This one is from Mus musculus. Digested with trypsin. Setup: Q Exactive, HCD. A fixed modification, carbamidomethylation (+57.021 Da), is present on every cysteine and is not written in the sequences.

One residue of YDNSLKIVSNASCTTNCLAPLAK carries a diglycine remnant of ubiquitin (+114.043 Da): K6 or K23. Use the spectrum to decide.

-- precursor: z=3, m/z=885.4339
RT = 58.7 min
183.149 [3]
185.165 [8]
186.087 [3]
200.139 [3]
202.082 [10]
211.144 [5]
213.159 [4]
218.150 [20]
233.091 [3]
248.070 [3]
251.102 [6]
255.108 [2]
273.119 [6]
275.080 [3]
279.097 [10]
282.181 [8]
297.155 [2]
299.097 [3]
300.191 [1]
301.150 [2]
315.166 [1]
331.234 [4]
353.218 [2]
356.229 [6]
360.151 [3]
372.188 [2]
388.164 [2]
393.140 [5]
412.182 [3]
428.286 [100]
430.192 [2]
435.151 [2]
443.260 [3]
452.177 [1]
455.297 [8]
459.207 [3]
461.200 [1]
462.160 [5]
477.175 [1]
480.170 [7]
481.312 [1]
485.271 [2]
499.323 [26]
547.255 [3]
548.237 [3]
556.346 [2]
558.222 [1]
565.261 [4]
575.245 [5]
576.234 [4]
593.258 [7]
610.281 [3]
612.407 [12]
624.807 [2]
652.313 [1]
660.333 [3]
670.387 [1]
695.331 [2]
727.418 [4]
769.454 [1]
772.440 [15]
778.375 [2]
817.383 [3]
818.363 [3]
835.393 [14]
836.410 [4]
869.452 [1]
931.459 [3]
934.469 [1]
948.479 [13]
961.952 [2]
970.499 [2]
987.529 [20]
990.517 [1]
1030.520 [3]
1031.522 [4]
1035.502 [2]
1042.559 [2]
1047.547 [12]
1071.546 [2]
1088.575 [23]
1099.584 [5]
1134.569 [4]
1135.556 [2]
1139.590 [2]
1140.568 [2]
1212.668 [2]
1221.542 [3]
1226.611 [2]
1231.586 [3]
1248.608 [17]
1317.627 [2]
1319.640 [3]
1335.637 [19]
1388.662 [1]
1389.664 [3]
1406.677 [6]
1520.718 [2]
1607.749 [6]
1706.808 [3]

K6 is the modified position, so the peptide reads YDNSLK[GG]IVSNASCTTNCLAPLAK. The evidence from y4 at 428.286, y5 at 499.323 and y10 at 1088.575 fits K6 and not K23.

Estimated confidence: almost certain
Assignments:
ion	m/z
y4	428.286
y5	499.323
y10	1088.575
y2	218.150
y9	987.529
y12	1335.637
b10	1248.608
y7	772.440
b6	835.393
b7	948.479
b8	1047.547
y6	612.407
int NS	202.082
b2	279.097
int LAP	282.181
int K[GG]IV	455.297
int IV-28	185.165
b5	593.258
b4	480.170
a2	251.102
y15	1607.749
int SNA	273.119
int LK[GG]	356.229
b12	1406.677
b4-18	462.160
b3	393.140
b5-18	575.245
int PL	211.144
y18(2+)	1031.522
int IV	213.159
a5	565.261
y3	331.234
b9	1134.569
b5-17	576.234
b10-17	1231.586
b8-17	1030.520
b6-17	818.363
y16	1706.808
b12-17	1389.664
b7-17	931.459
int PL-28	183.149
y2-18	200.139
b11(2+)	660.333
int SC	248.070
int SLK[GG]	443.260
int NC	275.080
int NA	186.087
int SNAS	360.151
b6-18	817.383
y14	1520.718
int VSNA	372.188
int NCL	388.164
b12-17(2+)	695.331
b10(2+)	624.807
int VSN	301.150
int SLK[GG]I	556.346
int NSL-18	297.155
y9-17	970.499
y10-17	1071.546
int DNSL	430.192
y12-18	1317.627
int SNA-18	255.108
int APLA	353.218
int NSL	315.166
a4	452.177
int CTTN	477.175
int IVS	300.191
y8-17	869.452